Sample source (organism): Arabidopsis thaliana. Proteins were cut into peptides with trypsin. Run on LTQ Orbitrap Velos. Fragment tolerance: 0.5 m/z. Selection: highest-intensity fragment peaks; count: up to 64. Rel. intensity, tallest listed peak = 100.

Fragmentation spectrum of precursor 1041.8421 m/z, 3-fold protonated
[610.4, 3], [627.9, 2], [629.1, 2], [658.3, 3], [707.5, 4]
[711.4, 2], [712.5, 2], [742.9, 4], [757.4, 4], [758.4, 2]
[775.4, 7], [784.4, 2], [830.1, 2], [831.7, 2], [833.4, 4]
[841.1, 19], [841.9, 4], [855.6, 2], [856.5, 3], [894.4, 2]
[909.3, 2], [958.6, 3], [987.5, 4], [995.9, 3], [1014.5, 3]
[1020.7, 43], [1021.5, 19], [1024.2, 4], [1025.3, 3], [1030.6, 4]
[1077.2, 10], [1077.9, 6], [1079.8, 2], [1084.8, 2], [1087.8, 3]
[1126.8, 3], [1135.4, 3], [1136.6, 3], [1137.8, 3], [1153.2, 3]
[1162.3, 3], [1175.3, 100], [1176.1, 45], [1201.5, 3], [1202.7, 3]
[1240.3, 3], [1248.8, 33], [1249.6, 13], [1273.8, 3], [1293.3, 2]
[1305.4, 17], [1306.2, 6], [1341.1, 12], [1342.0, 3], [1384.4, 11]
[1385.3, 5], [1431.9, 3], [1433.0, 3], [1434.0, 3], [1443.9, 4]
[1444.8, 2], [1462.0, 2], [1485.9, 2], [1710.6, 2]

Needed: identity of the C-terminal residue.
The residue is arginine (R).

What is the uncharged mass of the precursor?
3122.504 Da, i.e. (m/z − 1.00728) × 3.

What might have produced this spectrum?
1. EGAVSALM(+15.99)PVLPYVPVAPDAGDRFDYDSR (very high)

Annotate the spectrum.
[(958.6, "y7"), (1201.5, "y10"), (707.5, "y12²⁺"), (742.9, "y13²⁺"), (841.1, "y15²⁺"), (1020.7, "y18²⁺"), (1077.2, "y19²⁺"), (1126.8, "y20²⁺"), (1175.3, "y21²⁺"), (1248.8, "y22²⁺"), (1305.4, "y23²⁺"), (1341.1, "y24²⁺"), (1384.4, "y25²⁺"), (1434.0, "y26²⁺"), (775.4, "b8"), (1443.9, "b14"), (1431.9, "b27²⁺"), (610.4, "b7-H2O"), (757.4, "b8-H2O"), (758.4, "b8-H2O 13C"), (1444.8, "b14 13C")]